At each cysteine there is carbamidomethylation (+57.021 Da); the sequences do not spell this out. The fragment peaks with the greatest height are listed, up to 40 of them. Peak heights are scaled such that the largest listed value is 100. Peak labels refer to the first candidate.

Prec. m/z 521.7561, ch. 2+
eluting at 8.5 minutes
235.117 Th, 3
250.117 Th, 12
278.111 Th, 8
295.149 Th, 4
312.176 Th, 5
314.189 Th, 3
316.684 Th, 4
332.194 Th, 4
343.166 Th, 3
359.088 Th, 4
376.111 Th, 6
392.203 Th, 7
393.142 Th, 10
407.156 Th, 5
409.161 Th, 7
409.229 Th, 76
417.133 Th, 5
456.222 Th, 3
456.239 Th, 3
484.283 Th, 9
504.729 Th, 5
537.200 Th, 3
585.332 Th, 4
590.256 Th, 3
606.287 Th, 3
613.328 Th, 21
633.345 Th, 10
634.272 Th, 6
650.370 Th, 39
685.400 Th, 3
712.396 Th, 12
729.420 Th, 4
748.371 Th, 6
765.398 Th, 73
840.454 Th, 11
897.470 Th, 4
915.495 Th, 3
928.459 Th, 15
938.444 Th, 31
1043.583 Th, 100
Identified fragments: 312.176: y2 +HR; 409.229: y3 +P; 650.370: y5 +QL; 765.398: y6 +D; 928.459: y7 +Y; 278.111: b2 +NY; 393.142: b3 +D; 295.149: y2-NH3; 392.203: y3-NH3; 633.345: y5-NH3; 748.371: y6-NH3; 456.222: y7-NH3^2; 376.111: b3-NH3; 250.117: a2; 235.117: internal PH; 407.156: internal YDQ
Suggested sequence: NYDQLPHR (confidence 0.99)
Formula: C45H67N15O14
Precursor error: -1.5 ppm
Matched intensity: 53%
Protein: Putative glucokinase-2 (EMI2, Q04409)
Organism: Saccharomyces cerevisiae
Precursor neutral mass: 1041.498 Da
Order not fixed by the main ion series: Q4-L5, H7-R8

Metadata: In terms of species, the sample is from Saccharomyces cerevisiae. Conditions of this sample: strain: BY4741; material: isolated vacuoles; genotype: vps35 deletion; time: stationary phase. The peptides result from digestion with trypsin. The instrument in this experiment was timsTOF Pro.